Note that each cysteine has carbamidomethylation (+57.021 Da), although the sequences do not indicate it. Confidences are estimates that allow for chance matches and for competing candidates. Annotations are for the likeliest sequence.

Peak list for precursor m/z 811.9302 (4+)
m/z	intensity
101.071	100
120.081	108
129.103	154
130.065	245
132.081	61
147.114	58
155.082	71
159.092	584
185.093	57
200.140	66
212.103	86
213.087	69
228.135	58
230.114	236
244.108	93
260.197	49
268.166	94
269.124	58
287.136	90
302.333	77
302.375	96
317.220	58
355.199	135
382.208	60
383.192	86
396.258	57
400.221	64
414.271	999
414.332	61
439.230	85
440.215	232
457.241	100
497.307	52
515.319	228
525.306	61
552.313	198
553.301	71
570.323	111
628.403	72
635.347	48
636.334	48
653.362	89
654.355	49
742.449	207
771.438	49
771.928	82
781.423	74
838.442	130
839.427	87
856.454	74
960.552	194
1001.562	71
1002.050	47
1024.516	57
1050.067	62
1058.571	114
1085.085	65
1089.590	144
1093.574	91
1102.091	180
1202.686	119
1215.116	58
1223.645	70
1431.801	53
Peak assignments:
y1 +K	147.114
y2 +L	260.197
y3 +G	317.220
y4 +P	414.271
y5 +T	515.319
y6 +L	628.403
y7 +N	742.449
y9 +FA	960.552
y10 +E	1089.590
y11 +L	1202.686
y18^2	1001.562
y19^2 +N	1058.571
y20^2 +S	1102.091
y22^2 +GW	1223.645
b2 +QT	230.114
b3 +G	287.136
b4 +L	400.221
b5 +G	457.241
b6 +L	570.323
b9 +TQG	856.454
y1-H2O	129.103
y4-H2O	396.258
y5-H2O	497.307
y14-H2O^2	771.438
y14-NH3^2	771.928
y19-NH3^2	1050.067
y20-NH3^2	1093.574
y22-NH3^2	1215.116
b2-H2O	212.103
b2-NH3	213.087
b3-H2O	269.124
b4-H2O	382.208
b4-NH3	383.192
b5-H2O	439.230
b5-NH3	440.215
b6-H2O	552.313
b6-NH3	553.301
b7-H2O	653.362
b7-NH3	654.355
b8-H2O	781.423
b9-H2O	838.442
b9-NH3	839.427
b10-H2O	1024.516
a1	101.071
PG internal	155.082
NL-CO internal	200.140
NL internal	228.135
GW internal	244.108
PGL internal	268.166
immonium F	120.081
immonium W	159.092
Proposed sequence: QTGLGLTQGWSNTNNLQTKLEFANLTPGLK - 99%
PTMs: none | Formula: C143H230N40O46 | Calculated monoisotopic mass: 3243.6888 Da | Precursor error: +0.9 ppm | Matched intensity: 86% | Bond coverage: 20 of 29 | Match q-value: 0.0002 | Source protein: Non-selective voltage-gated ion channel 1 (POR1, P04840) | Position in protein: 66-95 | Taxon: Saccharomyces cerevisiae | Observed mass: 3243.692 Da

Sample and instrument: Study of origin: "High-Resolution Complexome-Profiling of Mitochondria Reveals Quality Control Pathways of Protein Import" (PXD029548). Sample organism: Saccharomyces cerevisiae. Complexome profiling of yeast mitochondria: digitonin-solubilised mitochondrial protein assemblies were separated by blue native gel electrophoresis, the gel lane was cryo-sliced into 0.3 mm slices and each slice was analysed by quantitative LC-MS to build abundance-mass profiles for the mitochondrial proteome. The profiles were used to find assemblies and quality-control factors at the protein import gate. Enzymatic digestion was performed using trypsin. The instrument was Orbitrap Exploris 480.